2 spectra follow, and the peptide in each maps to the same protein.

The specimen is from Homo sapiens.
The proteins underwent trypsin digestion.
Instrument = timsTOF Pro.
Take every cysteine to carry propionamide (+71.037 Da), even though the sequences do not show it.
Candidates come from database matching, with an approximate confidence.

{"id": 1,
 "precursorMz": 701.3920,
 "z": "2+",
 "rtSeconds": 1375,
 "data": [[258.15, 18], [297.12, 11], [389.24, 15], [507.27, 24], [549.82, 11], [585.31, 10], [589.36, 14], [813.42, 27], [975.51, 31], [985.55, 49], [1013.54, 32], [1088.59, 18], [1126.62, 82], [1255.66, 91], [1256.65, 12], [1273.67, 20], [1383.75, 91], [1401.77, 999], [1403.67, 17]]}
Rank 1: KANDRLDTVLEK
Estimated probability: 99%
Labelled peaks:
  258.15 y2-H2O
  389.24 y3
  507.27 b9²⁺
  585.31 b5
  589.36 y5
  813.42 b7
  985.55 a9
  1013.54 b9
  1088.59 y9
  1126.62 b10
  1255.66 b11
  1256.65 y11-NH3
  1273.67 y11
  1401.77 precursor

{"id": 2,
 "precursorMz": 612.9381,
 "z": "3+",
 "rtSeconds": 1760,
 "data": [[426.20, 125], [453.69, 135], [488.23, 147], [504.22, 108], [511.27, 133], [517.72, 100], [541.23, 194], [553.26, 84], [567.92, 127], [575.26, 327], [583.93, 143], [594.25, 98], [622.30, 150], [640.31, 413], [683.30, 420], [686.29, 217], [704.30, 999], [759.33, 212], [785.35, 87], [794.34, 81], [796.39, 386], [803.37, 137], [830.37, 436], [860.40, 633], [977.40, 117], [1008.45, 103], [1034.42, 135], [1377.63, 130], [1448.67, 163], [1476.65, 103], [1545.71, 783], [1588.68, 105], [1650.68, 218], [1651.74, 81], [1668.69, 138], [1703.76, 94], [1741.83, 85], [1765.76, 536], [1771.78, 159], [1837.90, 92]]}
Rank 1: APQEADAFM[+15.9949]GVESGHM[+15.9949]K
Estimated probability: 99%
Labelled peaks:
  426.20 b4
  488.23 y4
  504.22 y9²⁺
  511.27 y5-CH4SO
  541.23 int(PQEAD)
  575.26 y5
  594.25 b6-H2O
  640.31 y6-CH4SO
  683.30 b7
  686.29 y6-H2O
  704.30 y6
  796.39 y8-CH4SO
  803.37 y7
  830.37 b8
  860.40 y8
  977.40 b9
  1034.42 b10
  1476.65 y14-CH4SO
  1650.68 y15-H2O
  1668.69 y15
  1765.76 y16

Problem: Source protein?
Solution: Microtubule-associated protein 2 (MAP2, P11137).